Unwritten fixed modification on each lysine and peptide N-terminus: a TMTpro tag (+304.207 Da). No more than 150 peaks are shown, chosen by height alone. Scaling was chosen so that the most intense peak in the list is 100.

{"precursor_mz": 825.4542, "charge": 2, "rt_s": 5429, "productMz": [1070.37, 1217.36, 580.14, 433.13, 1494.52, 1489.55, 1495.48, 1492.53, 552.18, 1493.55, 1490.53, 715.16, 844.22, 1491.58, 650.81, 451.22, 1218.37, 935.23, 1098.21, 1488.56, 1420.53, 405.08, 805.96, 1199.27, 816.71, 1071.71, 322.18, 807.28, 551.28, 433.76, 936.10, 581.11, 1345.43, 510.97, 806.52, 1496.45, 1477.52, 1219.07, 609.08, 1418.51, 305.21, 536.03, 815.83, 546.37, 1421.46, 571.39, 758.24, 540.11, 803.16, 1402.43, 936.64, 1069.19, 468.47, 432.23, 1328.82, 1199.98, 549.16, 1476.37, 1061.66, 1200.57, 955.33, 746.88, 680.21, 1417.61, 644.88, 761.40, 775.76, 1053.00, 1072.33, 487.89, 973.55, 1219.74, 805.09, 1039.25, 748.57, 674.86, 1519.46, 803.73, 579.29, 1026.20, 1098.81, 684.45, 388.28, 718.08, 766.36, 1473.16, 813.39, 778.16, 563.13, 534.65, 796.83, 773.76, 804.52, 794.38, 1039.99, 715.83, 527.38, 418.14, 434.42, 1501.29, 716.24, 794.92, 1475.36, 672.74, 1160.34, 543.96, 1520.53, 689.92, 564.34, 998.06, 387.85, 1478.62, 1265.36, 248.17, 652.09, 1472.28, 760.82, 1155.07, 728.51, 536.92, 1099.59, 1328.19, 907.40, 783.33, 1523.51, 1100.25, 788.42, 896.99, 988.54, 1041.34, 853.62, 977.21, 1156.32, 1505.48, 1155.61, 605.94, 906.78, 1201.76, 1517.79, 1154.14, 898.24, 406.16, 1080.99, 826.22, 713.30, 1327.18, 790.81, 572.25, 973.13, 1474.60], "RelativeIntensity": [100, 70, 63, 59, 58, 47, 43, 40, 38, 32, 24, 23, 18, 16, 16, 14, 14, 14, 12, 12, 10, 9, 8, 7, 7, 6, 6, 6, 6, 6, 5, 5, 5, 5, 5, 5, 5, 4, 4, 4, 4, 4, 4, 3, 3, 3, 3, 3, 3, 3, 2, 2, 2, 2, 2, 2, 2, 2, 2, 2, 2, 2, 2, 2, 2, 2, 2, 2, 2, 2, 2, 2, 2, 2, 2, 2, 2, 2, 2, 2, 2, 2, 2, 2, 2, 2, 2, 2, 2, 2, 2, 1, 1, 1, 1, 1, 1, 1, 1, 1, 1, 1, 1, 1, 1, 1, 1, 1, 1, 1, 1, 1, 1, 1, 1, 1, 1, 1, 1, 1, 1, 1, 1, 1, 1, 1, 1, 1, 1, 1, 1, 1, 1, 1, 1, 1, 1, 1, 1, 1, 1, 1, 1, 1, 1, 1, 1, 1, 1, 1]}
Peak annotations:
- 1070.37: y6
- 1217.36: y7
- 580.14: b2
- 433.13: b1
- 552.18: y2
- 715.16: y3
- 844.22: y4
- 451.22: y1
- 1218.37: y7+i
- 935.23: b5
- 1098.21: b6
- 405.08: a1
- 1199.27: b7
- 936.10: b5+i
- 581.11: b2+i
- 609.08: y7^2
- 955.33: y5-H2O
Likeliest peptide: QFPEEYTK
Certainty: 99%
Mods: only the fixed ones; Precursor mass error: -1.2 ppm; Bond coverage: 6 of 7; Observed mass: 1648.894 Da; Order taken from the database: P3-E4

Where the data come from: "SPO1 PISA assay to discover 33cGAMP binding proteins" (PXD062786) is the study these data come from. The sample comes from Bacillus phage SPO1. The proteins underwent trypsin digestion. The instrument was Orbitrap Eclipse, and the fragmentation method was CID. Low-resolution MS/MS; allow 0.5 m/z on fragment masses.